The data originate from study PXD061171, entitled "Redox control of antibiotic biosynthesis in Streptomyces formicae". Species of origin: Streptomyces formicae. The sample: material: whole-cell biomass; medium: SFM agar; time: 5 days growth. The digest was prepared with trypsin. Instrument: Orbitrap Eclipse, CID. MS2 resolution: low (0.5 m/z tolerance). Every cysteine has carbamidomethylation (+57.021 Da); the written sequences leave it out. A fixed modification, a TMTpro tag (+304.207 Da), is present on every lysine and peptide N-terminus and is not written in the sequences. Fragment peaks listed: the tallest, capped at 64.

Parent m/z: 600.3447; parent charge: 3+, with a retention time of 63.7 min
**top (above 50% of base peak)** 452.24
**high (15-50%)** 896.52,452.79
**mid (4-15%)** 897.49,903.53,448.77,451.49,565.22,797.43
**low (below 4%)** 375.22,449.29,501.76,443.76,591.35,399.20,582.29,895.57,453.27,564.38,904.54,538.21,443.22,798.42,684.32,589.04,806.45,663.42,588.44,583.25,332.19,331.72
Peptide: SYEIVPGPSNK
Est. probability: 0.99
Could also be: n/a
Modifications: only the fixed ones; Molecular formula: C69[13C]14H133N15[15N]4O24; Calculated mass: 1798.0122 Da; Error: +0.0 ppm; Share of listed intensity explained: 79%; Bonds covered: 5 of 10; Taxon: Streptomyces formicae
Assigned peaks:
451.49  y_1
375.22  y_4++
806.45  y_5
903.53  y_6
452.24  y_6++
501.76  y_7++
797.43  b_4
896.52  b_5
448.77  b_5++
798.42  b_4 M+1
897.49  b_5 M+1
904.54  y_6 M+1